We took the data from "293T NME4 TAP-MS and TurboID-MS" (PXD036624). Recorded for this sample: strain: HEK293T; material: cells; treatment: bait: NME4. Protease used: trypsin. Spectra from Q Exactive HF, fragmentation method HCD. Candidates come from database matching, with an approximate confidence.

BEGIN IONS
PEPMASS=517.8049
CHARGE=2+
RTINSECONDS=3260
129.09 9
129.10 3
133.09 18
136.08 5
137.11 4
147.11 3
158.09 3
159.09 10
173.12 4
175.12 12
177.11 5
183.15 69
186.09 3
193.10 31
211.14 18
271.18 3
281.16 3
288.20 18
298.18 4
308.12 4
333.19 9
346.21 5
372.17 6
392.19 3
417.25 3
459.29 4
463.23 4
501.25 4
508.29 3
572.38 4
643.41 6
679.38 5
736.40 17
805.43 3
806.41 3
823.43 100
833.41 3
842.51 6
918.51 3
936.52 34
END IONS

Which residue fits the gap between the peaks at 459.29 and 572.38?
The match is leucine or isoleucine (L/I): gap 113.09, residue mass 113.08.

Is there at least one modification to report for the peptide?
Modifications to report: none.

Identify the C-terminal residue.
Lysine, K.

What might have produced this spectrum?
#1 IPDHLQLAK - 98%

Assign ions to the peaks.
y1-H2O at 129.10, y1 at 147.11, a2 at 183.15, b2 at 211.14, a3 at 298.18, y4 at 459.29, b4 at 463.23, y5 at 572.38

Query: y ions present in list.
y1, y4 and y5.

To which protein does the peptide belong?
Cell adhesion molecule-related/down-regulated by oncogenes (CDON, Q4KMG0), residues 1220 to 1228.